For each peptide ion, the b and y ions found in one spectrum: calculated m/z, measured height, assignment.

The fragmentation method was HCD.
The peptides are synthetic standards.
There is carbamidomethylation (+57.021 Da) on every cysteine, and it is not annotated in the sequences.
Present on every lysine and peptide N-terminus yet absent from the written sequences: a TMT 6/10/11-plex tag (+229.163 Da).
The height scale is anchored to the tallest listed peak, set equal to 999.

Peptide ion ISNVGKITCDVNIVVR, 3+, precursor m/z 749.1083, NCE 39
175.1190 999 y1
274.1874 105 y2
343.2543 579 b1
373.2558 158 y3
430.2863 210 b2
486.3398 53 y4
529.3422 473 b6++
544.3292 315 b3
585.8842 368 b7++
600.3828 105 y5
636.4080 158 b8++
643.3976 158 b4
699.4512 789 y6
716.4233 105 b9++
773.4528 105 y11++
773.9368 841 b10++
801.9636 210 y12++
814.4781 105 y7
823.4710 210 b11++
851.4978 53 y13++
880.4925 894 b12++
908.5192 105 y14++
937.0345 210 b13++
952.0353 368 y15++
974.5088 105 y8
986.5687 105 b14++
1036.1029 210 b15++
1075.5564 263 y9
1188.6405 105 y10

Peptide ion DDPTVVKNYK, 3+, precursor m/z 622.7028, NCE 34
345.1971 170 b1
376.2757 100 y1
460.2241 999 b2
505.8236 80 y4++
539.3391 70 y2
555.3578 90 y5++
557.2769 10 b3
604.8920 70 y6++
607.3633 120 b7++
653.3820 120 y3
655.4158 30 y7++
658.3245 30 b4
664.3847 60 b8++
703.9422 989 y8++
745.9164 40 b9++
757.3929 50 b5
761.4557 100 y9++
1010.6399 30 y4
1109.7083 20 y5

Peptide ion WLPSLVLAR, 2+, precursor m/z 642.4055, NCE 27
175.1190 579 y1
246.1561 40 y2
359.2401 40 y3
416.2495 679 b1
529.3336 999 b2
713.4184 40 b4
755.4774 919 y7
826.5024 130 b5
868.5615 420 y8
925.5709 240 b6
1038.6549 130 b7
1109.6920 230 b8

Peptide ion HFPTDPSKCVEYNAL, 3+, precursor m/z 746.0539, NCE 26
132.1019 60 y1
203.1390 160 y2
317.1819 80 y3
356.7026 100 b4++
367.2291 120 b1
414.2161 979 b5++
480.2453 100 y4
506.2585 40 b7++
514.2975 300 b2
609.2878 60 y5
684.8875 440 b8++
705.3685 320 y10++
712.3979 80 b4
764.9028 280 b9++
814.4370 779 b10++
827.4249 639 b5
861.9321 60 y13++
878.9583 999 b11++
960.4899 480 b12++
1017.5114 320 b13++
1053.0299 180 b14++
1409.7296 40 y10

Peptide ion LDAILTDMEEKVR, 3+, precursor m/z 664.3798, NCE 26
175.1190 110 y1
274.1874 10 y2
316.2263 100 y3++
343.2543 60 b1
380.7476 160 y4++
445.2689 10 y5++
458.2812 160 b2
510.7891 999 y6++
529.3184 30 b3
568.3026 20 y7++
618.8264 20 y8++
631.4453 10 y3
642.4024 80 b4
675.3685 30 y9++
731.9105 20 y10++
755.4865 50 b5
767.4290 220 y11++
824.9425 110 y12++
856.5341 10 b6
859.4760 50 b11++
889.5305 10 y5
909.0102 140 b12++
971.5611 300 b7
1231.6442 30 b9
1360.6868 20 b10

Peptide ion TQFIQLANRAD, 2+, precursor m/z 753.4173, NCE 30
205.0819 30 y2
331.2179 350 b1
361.1830 60 y3
459.2765 250 b2
475.2259 70 y4
546.2631 120 y5
606.3448 300 b3
651.3800 999 b9++
659.3471 120 y6
686.8986 769 b10++
719.4290 300 b4
787.4057 230 y7
847.4875 400 b5
900.4897 170 y8
960.5716 190 b6
1031.6086 180 b7
1047.5582 160 y9
1145.6516 60 b8
1175.6167 180 y10

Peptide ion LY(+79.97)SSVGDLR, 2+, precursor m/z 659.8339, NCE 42
175.1190 300 y1
288.2030 999 y2
343.2543 120 b1
403.2299 20 y3
460.2514 20 y4
559.3198 20 y5
586.2839 60 b2
646.3519 20 y6
673.3160 30 b3
760.3480 60 b4
916.4379 30 b6
1031.4648 90 b7

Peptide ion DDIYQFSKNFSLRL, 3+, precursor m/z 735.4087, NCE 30
132.1019 31 y1
288.2030 94 y2
345.1971 406 b1
401.2871 62 y3
460.2241 999 b2
488.3191 94 y4
553.8478 62 y7++
573.3082 500 b3
597.3638 94 y8++
635.3875 62 y5
728.3978 187 b8++
749.4304 62 y6
785.4193 156 b9++
816.4590 156 y11++
858.9535 125 b10++
864.4301 125 b5
873.0010 375 y12++
902.4695 125 b11++
930.5145 125 y13++
959.0115 94 b12++
1193.7203 31 y8

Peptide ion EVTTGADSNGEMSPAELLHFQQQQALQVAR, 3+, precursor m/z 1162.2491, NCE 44
175.1190 380 y1
246.1561 110 y2
345.2245 90 y3
359.2128 999 b1
393.2350 30 y7++
458.2812 579 b2
473.2831 80 y4
559.3289 470 b3
586.3671 120 y5
657.4042 150 y6
660.3766 330 b4
717.3980 500 b5
785.4628 120 y7
788.4351 410 b6
903.4621 769 b7
913.5214 160 y8
990.4941 240 b8
1041.5800 170 y9
1104.5371 150 b9
1161.5585 130 b10
1162.5945 220 y20++
1169.6385 280 y10
1290.6011 270 b11
1316.7069 390 y11
1421.6416 70 b12
1453.7659 220 y12
1508.6736 70 b13
1566.8500 60 y13

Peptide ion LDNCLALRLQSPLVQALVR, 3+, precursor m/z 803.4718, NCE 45
175.1190 999 y1
274.1874 70 y2
343.2543 370 b1
387.2714 70 y3
458.2812 430 b2
572.3242 230 b3
586.3671 90 y5
593.3342 120 b8++
685.4355 90 y6
713.9055 120 b10++
732.3548 450 b4
757.4216 190 b11++
805.9479 90 b12++
845.4388 310 b5
862.4899 360 b13++
895.5724 350 y8
912.0242 90 b14++
916.4760 380 b6
976.0535 270 b15++
982.6044 200 y9
1029.5601 130 b7
1110.6630 140 y10
1223.7471 210 y11

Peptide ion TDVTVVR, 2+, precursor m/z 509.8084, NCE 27
175.1190 999 y1
274.1874 50 y2
331.2179 90 b1
446.2448 869 b2
474.3035 60 y4
545.3132 100 b3
573.3719 779 y5
646.3609 230 b4
688.3988 90 y6
745.4293 450 b5
844.4977 470 b6

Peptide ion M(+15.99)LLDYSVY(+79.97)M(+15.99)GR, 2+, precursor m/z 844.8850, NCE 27
175.1190 220 y1
232.1404 180 y2
377.2056 460 b1
490.2897 270 b2
603.3737 310 b3
622.2055 140 y4
718.4007 999 b4
721.2739 70 y5
808.3059 170 y6
881.4640 180 b5
968.4960 90 b6
971.3693 789 y7
1067.5645 140 b7
1086.3962 170 y8
1199.4802 120 y9
1310.5941 60 b8

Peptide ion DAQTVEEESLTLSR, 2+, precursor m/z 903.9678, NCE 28
175.1190 390 y1
262.1510 120 y2
345.1971 999 b1
375.2350 110 y3
416.2343 480 b2
476.2827 110 y4
544.2928 539 b3
589.3668 70 y5
645.3405 420 b4
676.3988 480 y6
744.4089 460 b5
805.4414 320 y7
873.4515 490 b6
934.4840 300 y8
1002.4941 270 b7
1063.5266 320 y9
1131.5367 240 b8
1162.5950 200 y10
1218.5687 120 b9
1263.6427 240 y11
1331.6528 80 b10
1391.7013 140 y12
1462.7384 320 y13